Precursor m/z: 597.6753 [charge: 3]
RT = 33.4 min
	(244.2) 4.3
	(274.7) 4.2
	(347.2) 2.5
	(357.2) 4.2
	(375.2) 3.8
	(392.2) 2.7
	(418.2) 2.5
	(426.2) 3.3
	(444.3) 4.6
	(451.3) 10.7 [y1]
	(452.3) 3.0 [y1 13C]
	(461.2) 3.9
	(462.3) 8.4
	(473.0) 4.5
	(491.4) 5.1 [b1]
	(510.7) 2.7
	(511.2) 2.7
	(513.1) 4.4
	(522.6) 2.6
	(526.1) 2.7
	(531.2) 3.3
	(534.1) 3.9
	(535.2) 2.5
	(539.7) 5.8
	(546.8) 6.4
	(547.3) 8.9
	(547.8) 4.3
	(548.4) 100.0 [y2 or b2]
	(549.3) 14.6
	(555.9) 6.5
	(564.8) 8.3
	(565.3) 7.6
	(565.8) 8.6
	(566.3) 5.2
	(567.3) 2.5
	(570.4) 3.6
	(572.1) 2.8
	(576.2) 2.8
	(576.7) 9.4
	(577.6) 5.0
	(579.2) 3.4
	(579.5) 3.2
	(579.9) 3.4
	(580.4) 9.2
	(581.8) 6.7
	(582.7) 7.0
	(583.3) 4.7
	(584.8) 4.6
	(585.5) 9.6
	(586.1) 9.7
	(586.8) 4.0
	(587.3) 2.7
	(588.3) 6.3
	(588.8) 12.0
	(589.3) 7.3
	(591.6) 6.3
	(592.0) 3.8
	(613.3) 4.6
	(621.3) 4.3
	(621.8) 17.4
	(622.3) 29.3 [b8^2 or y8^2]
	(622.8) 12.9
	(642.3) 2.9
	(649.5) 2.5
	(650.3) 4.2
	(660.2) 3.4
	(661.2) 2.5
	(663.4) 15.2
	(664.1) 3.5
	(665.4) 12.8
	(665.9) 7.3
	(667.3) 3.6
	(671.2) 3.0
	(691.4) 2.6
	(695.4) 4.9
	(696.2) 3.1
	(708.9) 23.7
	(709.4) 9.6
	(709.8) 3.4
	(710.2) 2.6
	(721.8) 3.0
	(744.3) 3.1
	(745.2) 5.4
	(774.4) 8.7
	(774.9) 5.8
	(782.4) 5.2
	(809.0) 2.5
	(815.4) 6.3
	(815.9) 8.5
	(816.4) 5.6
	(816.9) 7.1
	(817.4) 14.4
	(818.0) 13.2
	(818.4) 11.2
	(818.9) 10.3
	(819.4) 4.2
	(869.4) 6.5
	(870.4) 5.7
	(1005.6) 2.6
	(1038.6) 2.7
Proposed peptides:
  (+304.21)-WGEMPPLQPK(+304.21): 45%

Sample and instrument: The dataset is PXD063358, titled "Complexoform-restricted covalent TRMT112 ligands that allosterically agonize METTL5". The sample was sourced from Homo sapiens. Sample conditions: strain: Ramos; material: cells; extract: streptavidin enrichment of probe-labelled proteins (protein-directed ABPP); method: TMT multiplex, MS3, Orbitrap; multiplexed conditions: DMSO or competitors FWG-1A, FWG-1B, FWG-2A, FWG-2B (50 µM, 3 h) followed by alkyne probes FWG-3A, FWG-3B, FWG-4A, FWG-4B (10 µM, 1 h); fraction: 10. enzyme=trypsin. Fragmentation used: CID. Fragment masses are of low resolution, good to about 0.5 m/z.